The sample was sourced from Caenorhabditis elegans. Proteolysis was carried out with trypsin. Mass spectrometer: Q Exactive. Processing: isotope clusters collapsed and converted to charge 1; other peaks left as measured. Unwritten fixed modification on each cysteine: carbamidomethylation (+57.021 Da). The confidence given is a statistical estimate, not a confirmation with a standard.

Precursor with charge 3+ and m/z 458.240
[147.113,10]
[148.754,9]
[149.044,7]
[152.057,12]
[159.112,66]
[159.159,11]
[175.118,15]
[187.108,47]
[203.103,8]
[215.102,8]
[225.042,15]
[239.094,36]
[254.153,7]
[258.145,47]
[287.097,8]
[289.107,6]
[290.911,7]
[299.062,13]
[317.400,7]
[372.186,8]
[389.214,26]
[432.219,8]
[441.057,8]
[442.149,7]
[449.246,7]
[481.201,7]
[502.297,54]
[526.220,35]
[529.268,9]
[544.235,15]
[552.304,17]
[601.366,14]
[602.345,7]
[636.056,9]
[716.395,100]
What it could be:
- SVGDNAIDVLNQK (99%)
Mods: none | Backbone bonds with an ion: 7 of 12 | Protein: ATP-dependent RNA helicase (CELE_F55F8.2, P91340) | Position in protein: 678-690 | Protein's organism: Caenorhabditis elegans | Precursor neutral mass: 1371.698 Da | Residues the ladder does not order: S1-V2, G3-A6, N11-Q12
Labelled peaks: 147.113 -> y1, 159.112 -> a2, 187.108 -> b2, 215.102 -> int(DV), 258.145 -> y2-NH3, 287.097 -> int(GDN), 372.186 -> y3-NH3, 389.214 -> y3, 502.297 -> y4, 526.220 -> b6-H2O, 544.235 -> b6, 601.366 -> y5, 716.395 -> y6